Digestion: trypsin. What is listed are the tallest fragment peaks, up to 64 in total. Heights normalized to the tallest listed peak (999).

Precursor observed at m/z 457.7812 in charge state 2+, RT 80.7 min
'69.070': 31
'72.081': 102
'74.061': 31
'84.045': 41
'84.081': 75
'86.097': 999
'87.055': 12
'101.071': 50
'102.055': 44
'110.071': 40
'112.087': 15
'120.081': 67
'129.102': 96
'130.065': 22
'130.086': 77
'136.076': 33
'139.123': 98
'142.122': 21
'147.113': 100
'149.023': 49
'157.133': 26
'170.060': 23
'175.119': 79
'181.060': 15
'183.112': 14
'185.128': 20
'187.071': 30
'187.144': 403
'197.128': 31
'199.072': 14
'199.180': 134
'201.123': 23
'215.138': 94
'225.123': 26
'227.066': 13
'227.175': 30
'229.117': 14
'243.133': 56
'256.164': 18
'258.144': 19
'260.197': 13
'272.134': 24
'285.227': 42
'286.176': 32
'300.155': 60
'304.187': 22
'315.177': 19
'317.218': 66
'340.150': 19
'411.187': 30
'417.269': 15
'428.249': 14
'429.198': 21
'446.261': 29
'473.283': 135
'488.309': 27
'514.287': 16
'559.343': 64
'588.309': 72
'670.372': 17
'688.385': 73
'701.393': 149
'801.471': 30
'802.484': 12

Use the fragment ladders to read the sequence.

With m/z 457.7812 and charge 2+, the precursor has a neutral mass of 913.548 Da.

In the y series, reading runs from the C-terminus and begins at water plus a proton (19.018):
y1 147.113: +128.095 = K
y2 260.197: +113.084 = L/I
y3 317.218: +57.021 = G
y4 446.261: +129.043 = E
y5 559.343: +113.082 = L/I
y6 688.385: +129.042 = E
y7 801.471: +113.086 = L/I
Final y -> MH+: 113.08 = L/I

Match: ILELEGIK, calculated mass 913.548 Da. Telling L from I takes more than these masses.

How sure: almost certain, 99%
Assigned peaks:
E-H2O immonium 84.05
K-NH3 immonium 84.08
L/I immonium 86.10
E immonium 102.06
y1-H2O 129.10
y1-NH3 130.09
y1 147.11
int(EG) 187.07
a2 199.18
int(LE-CO) 215.14
int(LE-H2O) 225.12
b2 227.18
int(LE) 243.13
y2 260.20
int(LEG) 300.16
y3 317.22
y4-H2O 428.25
int(ELEG) 429.20
y4 446.26
y5 559.34
y6-H2O 670.37
y6 688.39
y7 801.47